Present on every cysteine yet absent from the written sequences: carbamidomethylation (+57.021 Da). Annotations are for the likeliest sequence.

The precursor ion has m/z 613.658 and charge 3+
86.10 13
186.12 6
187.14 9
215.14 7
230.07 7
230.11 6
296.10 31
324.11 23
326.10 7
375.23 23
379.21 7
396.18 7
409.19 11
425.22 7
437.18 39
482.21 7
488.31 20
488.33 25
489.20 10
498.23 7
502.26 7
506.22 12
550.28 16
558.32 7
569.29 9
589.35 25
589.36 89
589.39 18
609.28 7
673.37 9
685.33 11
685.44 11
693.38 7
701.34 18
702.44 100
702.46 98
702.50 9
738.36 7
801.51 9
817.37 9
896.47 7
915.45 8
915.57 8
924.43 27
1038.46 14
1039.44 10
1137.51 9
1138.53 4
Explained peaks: Imm-L/I 86.10, int LT 215.14, a2 296.10, b2 324.11, y3 375.23, a3 409.19, b3 437.18, y4 488.33, b4 550.28, y5 589.36, y6-NH3 685.44, y13-NH3++ 693.38, y6 702.46, b6 738.36, y7 801.51, y8 915.57, b8 924.43, b9 1038.46, b10 1137.51
Sequence: CYILSTADNVLTLSLR
Confidence: almost certain
Modifications: only the fixed ones | Chemical formula: C80H135N21O26S | Calculated mass: 1837.9608 Da | Backbone bonds with an ion: 10 of 15 | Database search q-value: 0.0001 | From protein: Protein RRP5 homolog (PDCD11, Q14690) | Order not fixed by the main ion series: C1-Y2, S5-T6, A7-D8, S14-R16

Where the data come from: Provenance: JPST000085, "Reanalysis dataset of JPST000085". Sample: Homo sapiens. Cleaved with trypsin. For these measurements the instrument was TripleTOF 5600.